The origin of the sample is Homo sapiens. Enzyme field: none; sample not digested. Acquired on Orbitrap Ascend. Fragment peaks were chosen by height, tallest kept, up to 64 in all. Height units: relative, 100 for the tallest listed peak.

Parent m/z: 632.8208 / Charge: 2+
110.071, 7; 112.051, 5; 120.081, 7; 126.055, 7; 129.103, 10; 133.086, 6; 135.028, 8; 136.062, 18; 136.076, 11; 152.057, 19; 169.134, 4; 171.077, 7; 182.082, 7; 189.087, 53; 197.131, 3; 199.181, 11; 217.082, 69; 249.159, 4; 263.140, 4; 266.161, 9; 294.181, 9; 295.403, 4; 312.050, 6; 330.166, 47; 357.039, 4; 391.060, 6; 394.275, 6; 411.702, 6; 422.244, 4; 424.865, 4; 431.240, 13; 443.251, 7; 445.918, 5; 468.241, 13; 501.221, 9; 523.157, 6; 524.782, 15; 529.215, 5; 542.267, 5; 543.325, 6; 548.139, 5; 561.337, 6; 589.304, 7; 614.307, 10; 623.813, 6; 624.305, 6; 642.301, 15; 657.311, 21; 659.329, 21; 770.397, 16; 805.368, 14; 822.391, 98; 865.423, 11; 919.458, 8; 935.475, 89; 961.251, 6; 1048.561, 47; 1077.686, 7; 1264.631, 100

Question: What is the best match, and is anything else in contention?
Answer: SEILYNNHKF (confidence 0.99)

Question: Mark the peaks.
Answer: 110.07 (imm(H)) | 120.08 (imm(F)) | 136.08 (imm(Y)) | 189.09 (a2) | 217.08 (b2) | 266.16 (internal HK) | 294.18 (y2) | 330.17 (b3) | 411.70 (y6++) | 431.24 (y3) | 443.25 (b4) | 468.24 (y7++) | 524.78 (y8++) | 529.22 (internal YNNH) | 589.30 (y9++) | 623.81 (precursor-H2O++) | 624.31 (precursor-NH3++) | 642.30 (y5-NH3) | 659.33 (y5) | 805.37 (y6-NH3) | 822.39 (y6) | 935.48 (y7) | 1048.56 (y8) | 1264.63 (precursor)